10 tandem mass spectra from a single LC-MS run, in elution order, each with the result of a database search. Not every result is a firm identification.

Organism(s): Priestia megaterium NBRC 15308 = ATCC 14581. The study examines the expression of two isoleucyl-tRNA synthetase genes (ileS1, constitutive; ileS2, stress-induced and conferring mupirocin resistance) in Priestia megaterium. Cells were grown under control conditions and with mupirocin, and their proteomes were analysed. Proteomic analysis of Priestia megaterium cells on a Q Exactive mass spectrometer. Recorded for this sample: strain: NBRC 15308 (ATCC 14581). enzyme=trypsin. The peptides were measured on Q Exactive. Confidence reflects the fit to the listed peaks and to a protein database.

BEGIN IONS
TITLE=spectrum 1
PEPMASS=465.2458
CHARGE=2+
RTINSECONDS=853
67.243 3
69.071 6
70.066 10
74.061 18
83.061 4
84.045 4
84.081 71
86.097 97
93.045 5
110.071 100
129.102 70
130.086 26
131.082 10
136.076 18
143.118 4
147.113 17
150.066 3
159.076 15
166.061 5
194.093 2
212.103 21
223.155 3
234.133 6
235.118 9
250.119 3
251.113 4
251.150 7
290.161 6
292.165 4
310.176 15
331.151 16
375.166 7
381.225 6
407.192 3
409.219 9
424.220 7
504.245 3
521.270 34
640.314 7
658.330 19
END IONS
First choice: TGIHPNYK
Posterior probability: 99%
Modifications: none; Molecular formula: C42H64N12O12; Explained intensity: 89%; Residues whose order the peaks leave open: T1-G2
Peaks accounted for:
70.07: imm. P
74.06: a1
84.08: imm. K-17
86.10: imm. L/I
110.07: imm. H
129.10: y1-18
130.09: y1-17
131.08: a2
136.08: imm. Y
147.11: y1
159.08: b2
212.10: internal PN
223.16: internal IH-28
235.12: internal HP
251.15: internal IH
292.17: y2-18
310.18: y2
375.17: internal PNY
381.23: a4
407.19: y3-17
409.22: b4
424.22: y3
504.25: y4-17
521.27: y4
658.33: y5

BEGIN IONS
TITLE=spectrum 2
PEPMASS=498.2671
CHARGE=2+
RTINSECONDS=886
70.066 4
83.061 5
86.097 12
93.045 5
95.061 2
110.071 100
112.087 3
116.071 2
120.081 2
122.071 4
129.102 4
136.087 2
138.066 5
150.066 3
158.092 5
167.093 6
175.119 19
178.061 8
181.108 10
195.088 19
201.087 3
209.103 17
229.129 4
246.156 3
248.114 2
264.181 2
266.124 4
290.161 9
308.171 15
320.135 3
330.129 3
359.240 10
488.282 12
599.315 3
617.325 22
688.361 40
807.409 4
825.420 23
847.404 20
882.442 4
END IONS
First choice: LGHAEEIAR
Posterior probability: 99%
Modifications: none; Molecular formula: C42H70N14O14; Explained intensity: 82%; Residues whose order the peaks leave open: none
Peaks accounted for:
86.10: imm. L/I
110.07: imm. H
112.09: imm. R-17
158.09: y1-17
167.09: internal GH-28
175.12: y1
181.11: internal HA-28
195.09: internal GH
201.09: internal AE
209.10: internal HA
229.13: y2-17
246.16: y2
266.12: internal GHA
290.16: b3-18
308.17: b3
330.13: internal AEE
359.24: y3
488.28: y4
599.32: y5-18
617.33: y5
688.36: y6
807.41: y7-18
825.42: y7
882.44: y8

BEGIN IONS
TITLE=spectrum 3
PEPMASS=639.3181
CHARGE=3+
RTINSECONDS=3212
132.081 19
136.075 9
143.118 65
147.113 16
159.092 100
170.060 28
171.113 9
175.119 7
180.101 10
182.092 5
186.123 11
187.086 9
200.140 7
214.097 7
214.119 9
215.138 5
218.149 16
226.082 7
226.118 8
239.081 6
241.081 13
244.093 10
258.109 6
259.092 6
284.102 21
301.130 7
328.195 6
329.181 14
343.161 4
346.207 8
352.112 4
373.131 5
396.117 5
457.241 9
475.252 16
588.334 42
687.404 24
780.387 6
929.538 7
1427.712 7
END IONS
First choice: GIWNEEEENKVIEQAK
Posterior probability: 99%
Modifications: none; Molecular formula: C83H130N22O30; Explained intensity: 70%; Residues whose order the peaks leave open: G1-I2, N4-E8, N9-K10
Peaks accounted for:
143.12: a2
147.11: y1
159.09: imm. W
171.11: b2
200.14: y2-18
218.15: y2
226.08: internal NE-18
241.08: internal EE-18
244.09: internal NE
258.11: internal EQ
259.09: internal EE
301.13: internal WN
328.20: y3-18
329.18: y3-17
346.21: y3
457.24: y4-18
475.25: y4
588.33: y5
687.40: y6
780.39: y13^2
929.54: y8
1427.71: y12-18

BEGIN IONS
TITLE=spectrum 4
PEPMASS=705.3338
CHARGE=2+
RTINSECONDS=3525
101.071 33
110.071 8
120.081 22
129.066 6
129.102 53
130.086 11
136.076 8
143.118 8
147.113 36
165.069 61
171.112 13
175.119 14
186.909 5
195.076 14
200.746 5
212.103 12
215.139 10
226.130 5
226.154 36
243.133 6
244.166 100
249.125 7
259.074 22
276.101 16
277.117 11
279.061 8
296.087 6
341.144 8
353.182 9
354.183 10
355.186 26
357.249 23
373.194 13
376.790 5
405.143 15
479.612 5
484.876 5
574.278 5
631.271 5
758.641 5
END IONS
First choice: M[Oxidation]QEDGTFEVLPK
Posterior probability: 90%
Modifications: oxidation on M1; Molecular formula: C61H96N14O22S; Explained intensity: 58%; Residues whose order the peaks leave open: M1-Q2, D4-V9
Peaks accounted for:
101.07: imm. Q
120.08: imm. F
129.10: y1-18
130.09: y1-17
147.11: y1
212.10: b2-64
226.15: y2-18
244.17: y2
259.07: b2-17
276.10: b2
341.14: b3-64
357.25: y3
405.14: b3

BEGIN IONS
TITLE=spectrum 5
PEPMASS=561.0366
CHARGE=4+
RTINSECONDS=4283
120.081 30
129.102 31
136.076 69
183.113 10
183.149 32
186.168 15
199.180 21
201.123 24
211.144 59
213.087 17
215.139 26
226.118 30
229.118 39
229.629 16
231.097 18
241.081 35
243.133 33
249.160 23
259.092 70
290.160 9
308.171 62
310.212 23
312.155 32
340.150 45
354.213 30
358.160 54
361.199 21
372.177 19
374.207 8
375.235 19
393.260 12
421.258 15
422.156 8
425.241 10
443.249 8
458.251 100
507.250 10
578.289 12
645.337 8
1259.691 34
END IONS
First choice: IGHLPDVPVHSTLGMNDPWR
Posterior probability: 60%
Peaks accounted for:
229.63: y3^2
290.16: b3-18
308.17: b3
312.16: internal PDV
361.20: y2
393.26: a4
421.26: b4
425.24: internal LPDV
458.25: y3
645.34: internal PDVPVH

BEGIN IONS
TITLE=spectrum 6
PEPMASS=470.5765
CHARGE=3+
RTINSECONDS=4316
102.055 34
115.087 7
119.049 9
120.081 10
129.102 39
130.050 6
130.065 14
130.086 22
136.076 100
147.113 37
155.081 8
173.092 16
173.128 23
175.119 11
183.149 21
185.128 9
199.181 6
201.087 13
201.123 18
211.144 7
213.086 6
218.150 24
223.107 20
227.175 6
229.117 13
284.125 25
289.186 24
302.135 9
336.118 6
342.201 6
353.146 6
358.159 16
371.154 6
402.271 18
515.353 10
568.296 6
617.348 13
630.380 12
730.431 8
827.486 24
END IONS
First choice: AETVSYEDLLAAK
Posterior probability: 99%
Modifications: none; Molecular formula: C62H100N14O23; Explained intensity: 69%; Residues whose order the peaks leave open: A1-E2, V4-E7
Peaks accounted for:
102.06: imm. E
129.10: y1-18
130.09: y1-17
136.08: imm. Y
147.11: y1
173.09: a2
185.13: internal LA
199.18: internal LL-28
201.09: b2
201.12: y2-17
218.15: y2
227.18: internal LL
229.12: internal DL
284.13: b3-18
289.19: y3
302.14: b3
342.20: internal DLL
358.16: internal EDL
402.27: y4
515.35: y5
630.38: y6
Likely co-fragmented peptide: LPIDELIK (2+), giving b2 211.14, b5 568.30, y5 617.35, y6 730.43, y7 827.49

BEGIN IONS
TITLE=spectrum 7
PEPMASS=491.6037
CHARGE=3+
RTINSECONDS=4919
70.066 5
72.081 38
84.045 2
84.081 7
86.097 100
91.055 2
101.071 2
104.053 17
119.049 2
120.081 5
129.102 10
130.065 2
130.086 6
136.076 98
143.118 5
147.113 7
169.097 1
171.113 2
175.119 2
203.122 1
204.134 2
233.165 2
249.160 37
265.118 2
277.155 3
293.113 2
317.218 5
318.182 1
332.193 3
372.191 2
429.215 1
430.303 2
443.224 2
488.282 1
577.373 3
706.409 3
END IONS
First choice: APTVIMMVGLQGAGK
Posterior probability: 90%
Modifications: none; Molecular formula: C64H113N17O18S2; Explained intensity: 54%; Residues whose order the peaks leave open: A1-P2, T3-Q11, G12-A13
Peaks accounted for:
70.07: imm. P
72.08: imm. V
84.05: imm. Q-17
84.08: imm. K-17
86.10: imm. L/I
101.07: imm. Q
104.05: imm. M
129.10: y1-18
130.09: y1-17
143.12: internal GL-28
147.11: y1
169.10: b2
171.11: internal GL
204.13: y2
332.19: y4
443.22: y5-17
Likely co-fragmented peptide: LYEFLGLK (2+), giving b2 277.16, y3 317.22, y4 430.30, y5 577.37, y6 706.41

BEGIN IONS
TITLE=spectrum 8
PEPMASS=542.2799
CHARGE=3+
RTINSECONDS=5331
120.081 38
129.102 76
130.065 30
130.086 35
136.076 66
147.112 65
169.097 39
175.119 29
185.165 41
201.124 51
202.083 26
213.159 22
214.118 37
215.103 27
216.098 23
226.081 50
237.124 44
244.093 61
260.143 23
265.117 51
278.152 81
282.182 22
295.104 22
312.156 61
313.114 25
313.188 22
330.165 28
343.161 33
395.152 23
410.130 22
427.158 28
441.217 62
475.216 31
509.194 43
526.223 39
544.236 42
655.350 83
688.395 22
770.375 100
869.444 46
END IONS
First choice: VNENSVIVDLTYMK
Posterior probability: 99%
Modifications: none; Molecular formula: C71H117N17O24S; Explained intensity: 73%; Residues whose order the peaks leave open: V1-N2, N4-S5, V6-I7, L10-T11
Peaks accounted for:
129.10: y1-18
130.09: y1-17
136.08: imm. Y
147.11: y1
185.17: internal VI-28
202.08: internal NS
213.16: internal VI
214.12: b2
215.10: internal VD
216.10: internal NE-28
226.08: internal NE-18
237.12: internal TY-28
244.09: internal NE
260.14: y2-18
265.12: internal TY
278.15: y2
312.16: internal DLT-18
330.17: internal DLT
343.16: b3
441.22: y3
526.22: b5-18
544.24: b5
655.35: y5
770.38: y6
869.44: y7

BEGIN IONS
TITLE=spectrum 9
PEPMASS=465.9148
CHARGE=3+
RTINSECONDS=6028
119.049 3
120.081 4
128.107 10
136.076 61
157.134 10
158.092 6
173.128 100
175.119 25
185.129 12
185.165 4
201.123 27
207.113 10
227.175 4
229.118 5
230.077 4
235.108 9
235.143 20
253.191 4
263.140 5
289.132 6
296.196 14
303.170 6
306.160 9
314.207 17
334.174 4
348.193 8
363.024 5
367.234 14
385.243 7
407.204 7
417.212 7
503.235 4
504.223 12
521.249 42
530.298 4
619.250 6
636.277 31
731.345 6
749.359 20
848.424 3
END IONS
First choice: SILAYVLDNTMR
Posterior probability: 99%
Modifications: none; Molecular formula: C61H102N16O19S; Explained intensity: 92%; Residues whose order the peaks leave open: S1-I2
Peaks accounted for:
136.08: imm. Y
157.13: internal LA-28
158.09: y1-17
173.13: a2
175.12: y1
185.13: internal LA
201.12: b2
207.11: internal AY-28
227.18: internal IL
229.12: internal LD
230.08: internal DN
235.11: internal AY
235.14: internal YV-28
263.14: internal YV
289.13: y2-17
296.20: b3-18
306.16: y2
314.21: b3
334.17: internal AYV
348.19: internal LAY
367.23: b4-18
385.24: b4
407.20: y3
503.24: y4-18
504.22: y4-17
521.25: y4
530.30: b5-18
619.25: y5-17
636.28: y5
731.35: y6-18
749.36: y6
848.42: y7

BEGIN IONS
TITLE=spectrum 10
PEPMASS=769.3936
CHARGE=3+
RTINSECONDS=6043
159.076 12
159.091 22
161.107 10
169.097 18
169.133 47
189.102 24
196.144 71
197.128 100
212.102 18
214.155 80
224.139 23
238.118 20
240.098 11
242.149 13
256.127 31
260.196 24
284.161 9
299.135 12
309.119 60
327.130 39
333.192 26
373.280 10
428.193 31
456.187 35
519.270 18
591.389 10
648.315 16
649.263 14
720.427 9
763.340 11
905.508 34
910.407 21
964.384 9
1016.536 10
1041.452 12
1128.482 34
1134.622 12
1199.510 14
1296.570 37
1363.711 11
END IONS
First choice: [Gln->pyro-Glu]-QGASFSSPVVGTATQGQEFAILK
Posterior probability: 90%
Modifications: cyclisation to pyroglutamate on the N-terminus; Molecular formula: C103H160N26O34; Explained intensity: 30%; Residues whose order the peaks leave open: Q1-A3, F5-V10, G11-A13, T14-Q15, G16-Q17, F19-A20, L22-K23
Peaks accounted for:
212.10: a3
240.10: b3
260.20: y2
284.16: internal SPV
299.14: a4
309.12: b4-18
327.13: b4
373.28: y3
456.19: b5-18
591.39: y5
720.43: y6
905.51: y8
1016.54: y9-17
1134.62: y10
1363.71: y13
Likely co-fragmented peptide: QLPASMFDEWWK (2+), giving b2 242.15, y2 333.19, y3 519.27, y4 648.32, y5 763.34, y6 910.41, y7 1041.45, y8 1128.48, y9 1199.51, y10 1296.57